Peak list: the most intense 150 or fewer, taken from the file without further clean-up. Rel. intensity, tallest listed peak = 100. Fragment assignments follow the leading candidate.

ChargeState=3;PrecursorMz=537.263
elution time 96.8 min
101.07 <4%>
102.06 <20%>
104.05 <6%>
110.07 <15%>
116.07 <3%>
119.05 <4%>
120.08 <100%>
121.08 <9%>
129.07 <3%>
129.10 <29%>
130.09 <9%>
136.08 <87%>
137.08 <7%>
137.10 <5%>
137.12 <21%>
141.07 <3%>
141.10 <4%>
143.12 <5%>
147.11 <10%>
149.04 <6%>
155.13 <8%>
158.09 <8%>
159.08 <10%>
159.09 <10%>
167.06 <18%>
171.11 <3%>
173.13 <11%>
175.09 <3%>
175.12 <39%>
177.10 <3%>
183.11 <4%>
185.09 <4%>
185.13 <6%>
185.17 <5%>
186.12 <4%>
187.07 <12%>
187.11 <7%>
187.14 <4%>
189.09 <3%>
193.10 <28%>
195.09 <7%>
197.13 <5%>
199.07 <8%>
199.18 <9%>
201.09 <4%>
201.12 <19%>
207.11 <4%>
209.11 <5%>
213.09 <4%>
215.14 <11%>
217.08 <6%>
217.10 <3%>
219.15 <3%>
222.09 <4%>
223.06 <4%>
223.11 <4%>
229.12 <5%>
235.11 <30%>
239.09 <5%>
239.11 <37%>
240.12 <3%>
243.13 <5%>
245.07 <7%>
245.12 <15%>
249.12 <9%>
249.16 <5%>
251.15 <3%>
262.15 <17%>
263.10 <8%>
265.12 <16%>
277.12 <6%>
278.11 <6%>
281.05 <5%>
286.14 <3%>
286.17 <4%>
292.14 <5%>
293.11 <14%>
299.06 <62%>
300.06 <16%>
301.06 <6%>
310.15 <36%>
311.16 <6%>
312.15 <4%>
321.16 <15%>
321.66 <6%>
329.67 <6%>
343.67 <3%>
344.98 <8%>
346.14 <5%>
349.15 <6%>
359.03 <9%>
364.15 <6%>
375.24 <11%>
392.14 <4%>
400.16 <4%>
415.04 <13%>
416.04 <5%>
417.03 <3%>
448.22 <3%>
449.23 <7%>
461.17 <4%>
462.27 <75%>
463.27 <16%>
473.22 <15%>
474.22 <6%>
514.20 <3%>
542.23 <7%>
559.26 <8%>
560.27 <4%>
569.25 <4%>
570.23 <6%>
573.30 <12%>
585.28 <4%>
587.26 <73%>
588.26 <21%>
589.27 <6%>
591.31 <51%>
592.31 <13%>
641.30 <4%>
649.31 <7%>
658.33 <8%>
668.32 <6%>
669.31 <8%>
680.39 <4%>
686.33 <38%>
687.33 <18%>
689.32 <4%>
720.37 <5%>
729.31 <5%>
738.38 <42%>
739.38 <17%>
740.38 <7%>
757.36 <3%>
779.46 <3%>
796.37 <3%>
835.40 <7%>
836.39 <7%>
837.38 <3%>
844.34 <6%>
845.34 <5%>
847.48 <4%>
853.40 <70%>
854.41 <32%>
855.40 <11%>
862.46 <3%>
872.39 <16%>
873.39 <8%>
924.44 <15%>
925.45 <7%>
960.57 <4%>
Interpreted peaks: y1 +R (175.12); y2 +S (262.15); y3 +L (375.24); y4 +S (462.27); y5 +E (591.31); y6 +F (738.38); y7 +D (853.40); y8 +A (924.44); b2 +TH (239.11); b3 +A (310.15); b4 +Y (473.22); b5 +N (587.26); b6 +V (686.33); b6^2 (343.67); b7 +A (757.36); b8 +D (872.39); y1-17 (158.09); y2-17 (245.12); y5-18 (573.30); y6-18 (720.37); y7-18 (835.40); b3-18 (292.14); b5-18 (569.25); b5-17 (570.23); b6-18 (668.32); a5 (559.26); a6 (658.33); int. VA-28 (143.12); int. AD-28 (159.08); int. VA (171.11); int. SL-28 (173.13); int. SL-18 (183.11); int. AD (187.07); int. ES-28 (189.09); int. ES-18 (199.07); int. SL (201.12); int. AY-28 (207.11); int. HA (209.11); int. ES (217.08); int. AY (235.11); int. FE-28 (249.12); int. DF (263.10); int. FE (277.12); int. YN (278.11); int. VAD (286.14); int. FES-18 (346.14); int. AYN (349.15); int. FES (364.15); int. DFE (392.14); int. AYNV (448.22); Imm-E (102.06); Imm-H (110.07); Imm-F (120.08); Imm-Y (136.08); Imm-F+i (121.08); Imm-Y+i (137.08); b2+i (240.12); b3+i (311.16); y4+i (463.27); b4+i (474.22); a5+i (560.27); b5+i (588.26); b5+2i (589.27); y5+i (592.31); b6+i (687.33); y6+i (739.38); y6+2i (740.38); y7+i (854.41); y7+2i (855.40); b8+i (873.39); y8+i (925.45)
Peptide matches:
* THAYNVADFESLSR	99%
Monoisotopic mass: 1608.7532 Da; Intensity explained: 67%; Measured neutral mass: 1608.767 Da; Order taken from the database: T1-H2

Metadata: This one is from Homo sapiens. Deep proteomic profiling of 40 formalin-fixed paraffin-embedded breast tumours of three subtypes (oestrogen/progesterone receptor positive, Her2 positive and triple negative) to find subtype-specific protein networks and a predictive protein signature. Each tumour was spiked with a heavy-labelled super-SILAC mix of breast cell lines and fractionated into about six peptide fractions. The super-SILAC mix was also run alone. Sample details: material: breast tumour tissue (FFPE) spiked with super-SILAC mix. MS2 fragmentation method: HCD.